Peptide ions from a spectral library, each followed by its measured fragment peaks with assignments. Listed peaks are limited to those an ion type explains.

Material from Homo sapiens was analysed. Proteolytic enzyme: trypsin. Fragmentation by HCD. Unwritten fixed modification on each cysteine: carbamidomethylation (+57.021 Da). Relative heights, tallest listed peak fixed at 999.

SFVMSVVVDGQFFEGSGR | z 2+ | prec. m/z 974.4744
pic 120.081 / 153 [immonium F]
pic 175.120 / 153 [y(1)]
pic 207.114 / 384 [a(2)]
pic 235.108 / 544 [b(2)]
pic 316.164 / 116 [b(3)-H2O]
pic 334.178 / 665 [b(3)]
pic 376.195 / 358 [y(4)]
pic 633.310 / 162 [b(6)-H2O]
pic 652.306 / 311 [y(6)]
pic 799.368 / 381 [y(7)]
pic 927.442 / 102 [y(8)]
pic 984.456 / 709 [y(9)]
pic 1099.482 / 786 [y(10)]
pic 1198.554 / 999 [y(11)]
pic 1297.619 / 806 [y(12)]
pic 1396.697 / 107 [y(13)]
pic 1483.709 / 293 [y(14)]
Chance of being right: 0.99